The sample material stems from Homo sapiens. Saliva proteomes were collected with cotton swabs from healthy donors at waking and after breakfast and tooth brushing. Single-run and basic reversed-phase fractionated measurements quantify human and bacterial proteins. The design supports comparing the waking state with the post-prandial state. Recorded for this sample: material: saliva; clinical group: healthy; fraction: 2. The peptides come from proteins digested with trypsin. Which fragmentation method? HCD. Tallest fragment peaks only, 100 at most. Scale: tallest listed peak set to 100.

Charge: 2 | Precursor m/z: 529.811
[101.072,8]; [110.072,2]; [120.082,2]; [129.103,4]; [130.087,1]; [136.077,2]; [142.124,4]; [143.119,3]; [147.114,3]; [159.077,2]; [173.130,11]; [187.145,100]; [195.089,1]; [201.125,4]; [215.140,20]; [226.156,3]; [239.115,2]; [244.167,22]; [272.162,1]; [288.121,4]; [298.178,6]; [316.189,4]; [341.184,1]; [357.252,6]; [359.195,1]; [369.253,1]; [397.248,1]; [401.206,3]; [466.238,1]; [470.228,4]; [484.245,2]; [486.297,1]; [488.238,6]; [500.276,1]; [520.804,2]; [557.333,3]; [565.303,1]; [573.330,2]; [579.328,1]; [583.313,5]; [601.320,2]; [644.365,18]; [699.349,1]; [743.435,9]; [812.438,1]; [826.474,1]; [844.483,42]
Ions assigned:
y1+ +K: 147.11
y2+ +P: 244.17
y3+ +L: 357.25
y4+ +E: 486.30
y5+ +A: 557.33
y6+ +S: 644.37
y7+ +V: 743.44
y8+ +T: 844.48
b2+ +TI: 215.14
b3+ +T: 316.19
b6+ +VSA: 573.33
y1-H2O+: 129.10
y1-NH3+: 130.09
y2-H2O+: 226.16
y8-H2O+: 826.47
b3-H2O+: 298.18
b4-H2O+: 397.25
a2+: 187.15
prec-H2O++: 520.80
internal-SA: 159.08
internal-TV-CO: 173.13
internal-TV: 201.13
internal-SAE: 288.12
internal-TVSA: 359.20
internal-SAEL: 401.21
Best match: TITVSAELPK (prob. 0.99)
PTMs: none
Elemental formula: C47H83N11O16
Calculated monoisotopic mass: 1057.6019 Da
Intensity explained: 83%
From protein: Cell adhesion molecule CEACAM5 (CEACAM5, P06731)
Order not shown by the fragments: T1-I2